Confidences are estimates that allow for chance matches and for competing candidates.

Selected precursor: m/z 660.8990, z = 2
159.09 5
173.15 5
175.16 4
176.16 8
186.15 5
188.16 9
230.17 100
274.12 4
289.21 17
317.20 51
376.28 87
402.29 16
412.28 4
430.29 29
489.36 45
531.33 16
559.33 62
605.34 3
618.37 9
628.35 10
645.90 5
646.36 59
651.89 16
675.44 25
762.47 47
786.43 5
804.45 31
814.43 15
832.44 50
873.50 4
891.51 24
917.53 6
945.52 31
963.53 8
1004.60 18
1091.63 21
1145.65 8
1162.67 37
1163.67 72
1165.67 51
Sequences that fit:
#1 (+229.16)-SLESWIK(+229.16): 99%
PTMs: a TMT 6/10/11-plex tag on the N-terminus and a TMT 6/10/11-plex tag on K7; Calculated mass: 1319.7855 Da; Error: -1.5 ppm; Explained intensity: 76%; Protein: Annexin B9 (AnxB9, P22464); Protein positions: 301-307; Order not fixed by the main ion series: none
Assignments: y1 = 376.28, y2 = 489.36, y3 = 675.44, y4 = 762.47, y5 = 891.51, y6 = 1004.60, b1 = 317.20, b2 = 430.29, b3 = 559.33, b4 = 646.36, b5 = 832.44, b6 = 945.52, y5-H2O = 873.50, b2-H2O = 412.28, b4-H2O = 628.35, b5-H2O = 814.43, a1 = 289.21, a2 = 402.29, a3 = 531.33, a4 = 618.37, a5 = 804.45, a6 = 917.53, precursor-H2O++ = 651.89, SW internal = 274.12, immonium W = 159.09, intact tag = 230.17

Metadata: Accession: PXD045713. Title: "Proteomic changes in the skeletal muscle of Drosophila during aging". organism=Drosophila melanogaster. Experimental condition: run type: fraction series; strain: w1118; material: thorax (skeletal muscle), male; mixed conditions: age 1 week and 8 weeks; fraction: 4. The proteins underwent trypsin digestion. Precursors were fragmented using HCD; instrument: Orbitrap Fusion.